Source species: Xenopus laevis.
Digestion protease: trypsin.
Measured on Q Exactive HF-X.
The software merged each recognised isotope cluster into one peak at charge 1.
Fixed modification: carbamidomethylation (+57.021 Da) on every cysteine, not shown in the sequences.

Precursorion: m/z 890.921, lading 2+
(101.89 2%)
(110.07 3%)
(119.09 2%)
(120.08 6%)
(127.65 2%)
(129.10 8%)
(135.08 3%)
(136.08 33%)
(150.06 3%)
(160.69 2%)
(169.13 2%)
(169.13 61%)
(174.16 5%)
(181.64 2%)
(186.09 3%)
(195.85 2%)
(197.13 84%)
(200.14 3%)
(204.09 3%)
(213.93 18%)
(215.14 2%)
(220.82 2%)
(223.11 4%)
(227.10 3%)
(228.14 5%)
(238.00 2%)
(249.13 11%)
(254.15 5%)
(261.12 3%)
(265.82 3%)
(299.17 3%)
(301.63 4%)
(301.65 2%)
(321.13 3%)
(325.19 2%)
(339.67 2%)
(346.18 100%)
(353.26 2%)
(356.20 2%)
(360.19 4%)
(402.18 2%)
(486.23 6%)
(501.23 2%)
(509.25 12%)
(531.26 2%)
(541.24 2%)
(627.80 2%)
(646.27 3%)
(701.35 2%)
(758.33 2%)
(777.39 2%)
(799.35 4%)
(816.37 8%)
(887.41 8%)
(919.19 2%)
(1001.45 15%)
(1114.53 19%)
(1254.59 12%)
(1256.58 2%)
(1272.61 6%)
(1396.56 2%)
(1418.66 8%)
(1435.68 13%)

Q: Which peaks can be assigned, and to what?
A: 150.06 = y1 | 249.13 = y2 | 346.18 = y3 | 509.25 = y4 | 486.23 = b5 | 646.27 = b6 | 816.37 = b8 | 887.41 = b9 | 1001.45 = b10 | 501.23 = b10(2+) | 1114.53 = b11 | 1272.61 = b13 | 1435.68 = b14 | 227.10 = b2-NH3 | 799.35 = b8-NH3 | 1254.59 = b13-H2O | 627.80 = b13-H2O(2+) | 1418.66 = b14-NH3 | 169.13 = internal PV-CO | 186.09 = internal NA | 197.13 = internal PV | 200.14 = internal NL-CO | 228.14 = internal NL | 261.12 = internal YP | 299.17 = internal IAN | 356.20 = internal GIAN | 360.19 = internal YPV | 402.18 = internal ACGI | 136.08 = imm(Y)

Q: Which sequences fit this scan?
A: DKGNACGIANLASYPVM
Conf.: confident
Also possible: none